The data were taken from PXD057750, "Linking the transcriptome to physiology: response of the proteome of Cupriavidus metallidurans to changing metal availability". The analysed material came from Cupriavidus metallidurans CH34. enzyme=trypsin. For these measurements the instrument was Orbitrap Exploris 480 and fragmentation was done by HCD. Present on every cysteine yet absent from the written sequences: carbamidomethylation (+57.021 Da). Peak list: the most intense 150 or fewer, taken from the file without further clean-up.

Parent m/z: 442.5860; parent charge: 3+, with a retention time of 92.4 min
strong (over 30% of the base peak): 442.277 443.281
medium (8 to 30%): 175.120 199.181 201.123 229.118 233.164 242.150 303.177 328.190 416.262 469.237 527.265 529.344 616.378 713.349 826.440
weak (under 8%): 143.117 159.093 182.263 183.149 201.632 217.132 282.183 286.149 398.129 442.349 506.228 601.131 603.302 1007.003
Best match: VDLIDGPSIIQR
Confidence: firm, 99%
Monoisotopic mass: 1324.7351 Da
Intensity explained: 21%
Bond coverage: 6 of 11
Protein: Glutathione-binding protein GsiB (dppA1b, Q1LNI5)
Location: 262-273
Protein's organism: Cupriavidus metallidurans
Precursor neutral mass: 1324.736 Da
Order not shown by the fragments: V1-L3, I4-P7
Peak identities: 175.120: y1 | 286.149: y2-NH3 | 303.177: y2 | 328.190: b3 | 416.262: y3 | 529.344: y4 | 616.378: y5